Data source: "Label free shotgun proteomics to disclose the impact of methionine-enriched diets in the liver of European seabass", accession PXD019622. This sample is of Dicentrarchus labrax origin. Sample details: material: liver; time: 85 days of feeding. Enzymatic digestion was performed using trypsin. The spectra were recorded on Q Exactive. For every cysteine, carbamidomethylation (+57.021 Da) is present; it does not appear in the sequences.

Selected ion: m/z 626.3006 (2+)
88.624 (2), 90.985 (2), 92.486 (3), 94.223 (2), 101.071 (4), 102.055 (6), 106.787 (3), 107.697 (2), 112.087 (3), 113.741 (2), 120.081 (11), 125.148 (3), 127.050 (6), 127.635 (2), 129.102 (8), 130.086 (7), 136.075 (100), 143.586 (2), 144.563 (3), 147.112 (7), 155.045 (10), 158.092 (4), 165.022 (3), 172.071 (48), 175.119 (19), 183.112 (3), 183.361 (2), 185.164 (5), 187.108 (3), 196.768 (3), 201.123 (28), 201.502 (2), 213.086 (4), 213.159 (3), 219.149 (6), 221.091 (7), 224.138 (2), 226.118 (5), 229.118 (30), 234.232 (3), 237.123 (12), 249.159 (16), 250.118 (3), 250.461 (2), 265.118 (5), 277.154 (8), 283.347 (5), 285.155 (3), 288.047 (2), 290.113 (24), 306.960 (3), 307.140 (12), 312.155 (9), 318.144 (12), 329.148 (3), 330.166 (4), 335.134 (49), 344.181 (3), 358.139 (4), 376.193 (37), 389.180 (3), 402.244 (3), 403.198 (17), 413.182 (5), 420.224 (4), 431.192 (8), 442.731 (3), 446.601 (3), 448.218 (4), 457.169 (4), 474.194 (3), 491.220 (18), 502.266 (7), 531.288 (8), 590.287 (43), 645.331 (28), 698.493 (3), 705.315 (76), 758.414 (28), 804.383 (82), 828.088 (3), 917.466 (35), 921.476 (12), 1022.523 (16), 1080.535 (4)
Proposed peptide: GNYLVDVDSNR
Certainty: very high
Other candidates: n/a
Modifications: none | Error: -2.0 ppm | Organism: Dicentrarchus labrax | Neutral mass: 1250.587 Da
Ions assigned: {"112.09": "imm. R-NH3", "136.08": "imm. Y", "155.05": "b2-NH3", "158.09": "y1-NH3", "172.07": "b2", "175.12": "y1", "185.16": "internal LV-CO", "213.16": "internal LV", "249.16": "internal YL-CO", "277.15": "internal YL", "307.14": "a3", "335.13": "b3", "376.19": "y3", "420.22": "a4", "431.19": "b4-NH3", "448.22": "b4", "474.19": "y4-NH3", "491.22": "y4", "590.29": "y5", "705.32": "y6", "804.38": "y7", "917.47": "y8", "1080.54": "y9"}